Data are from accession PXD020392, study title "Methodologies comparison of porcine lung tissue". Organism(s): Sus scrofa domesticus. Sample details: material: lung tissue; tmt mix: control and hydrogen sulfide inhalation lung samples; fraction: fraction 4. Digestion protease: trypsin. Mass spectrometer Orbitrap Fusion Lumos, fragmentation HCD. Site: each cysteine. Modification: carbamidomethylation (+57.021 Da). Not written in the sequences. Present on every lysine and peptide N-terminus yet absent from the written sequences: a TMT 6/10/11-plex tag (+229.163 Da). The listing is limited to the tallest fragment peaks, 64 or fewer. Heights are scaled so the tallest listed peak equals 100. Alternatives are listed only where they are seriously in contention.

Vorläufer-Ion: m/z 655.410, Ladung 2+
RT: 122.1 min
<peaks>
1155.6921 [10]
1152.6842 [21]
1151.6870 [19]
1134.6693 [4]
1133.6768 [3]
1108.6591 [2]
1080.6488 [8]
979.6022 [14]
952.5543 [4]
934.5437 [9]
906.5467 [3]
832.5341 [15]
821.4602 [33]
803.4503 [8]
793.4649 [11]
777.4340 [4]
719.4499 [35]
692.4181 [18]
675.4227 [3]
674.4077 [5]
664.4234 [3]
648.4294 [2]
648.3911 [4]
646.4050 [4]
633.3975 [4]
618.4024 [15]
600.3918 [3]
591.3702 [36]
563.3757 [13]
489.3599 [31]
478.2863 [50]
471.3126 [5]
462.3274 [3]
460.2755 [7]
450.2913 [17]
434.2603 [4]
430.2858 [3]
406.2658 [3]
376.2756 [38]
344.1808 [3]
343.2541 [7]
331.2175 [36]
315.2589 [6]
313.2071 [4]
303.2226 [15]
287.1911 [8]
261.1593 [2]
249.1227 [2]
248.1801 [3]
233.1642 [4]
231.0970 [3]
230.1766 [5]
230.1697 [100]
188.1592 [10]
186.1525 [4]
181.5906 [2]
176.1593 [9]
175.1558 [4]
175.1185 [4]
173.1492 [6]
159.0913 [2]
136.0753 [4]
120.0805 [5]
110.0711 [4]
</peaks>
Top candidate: TFITELK (0.75); else TFLTELK (0.20)
I/L variants: identical fragment masses.
Precursor neutral mass: 1308.805 Da
Fragment ions for the leading candidate:
  120.0805 immonium F
  230.1697 whole tag
  231.0970 int TE
  233.1642 int FI-CO
  261.1593 int FI
  303.2226 a1
  331.2175 b1
  344.1808 int ITE
  376.2756 y1
  450.2913 a2
  460.2755 b2-H2O
  478.2863 b2
  489.3599 y2
  563.3757 a3
  591.3702 b3
  600.3918 y3-H2O
  618.4024 y3
  646.4050 p-H2O++
  664.4234 a4
  674.4077 b4-H2O
  692.4181 b4
  719.4499 y4
  793.4649 a5
  803.4503 b5-H2O
  821.4602 b5
  832.5341 y5
  906.5467 a6
  934.5437 b6
  979.6022 y6